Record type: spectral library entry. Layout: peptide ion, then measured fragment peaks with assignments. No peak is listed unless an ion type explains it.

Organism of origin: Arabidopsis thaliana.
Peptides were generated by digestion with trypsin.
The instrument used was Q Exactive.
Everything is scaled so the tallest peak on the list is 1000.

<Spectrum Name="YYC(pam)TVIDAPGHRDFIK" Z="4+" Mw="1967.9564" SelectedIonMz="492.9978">
<Mz>299.135 327.132 407.268 436.743 476.261 485.265 501.178 511.778 520.789 569.292 578.301 602.226 625.842 626.340 634.846 678.390 683.279 701.294 710.338 815.452 872.477 894.461 951.508 969.529 1040.567</Mz>
<intensity>304 253 99 106 146 1000 139 79 648 192 954 69 54 72 511 76 103 54 157 122 289 121 60 530 101</intensity>
<annotation>"a2" "b2" "y3" "y7²⁺" "y8-H2O²⁺" "y8²⁺" "b3" "y9-H2O²⁺" "y9²⁺" "y10-H2O²⁺" "y10²⁺" "b4" "y11-H2O²⁺" "y11-NH3²⁺" "y11²⁺" "y5" "b5-H2O" "b5" "internal PGHRDF" "y6" "y7" "y15-H2O²⁺" "y8-H2O" "y8" "y9"</annotation>
</Spectrum>
Assignment confidence: very likely, 90%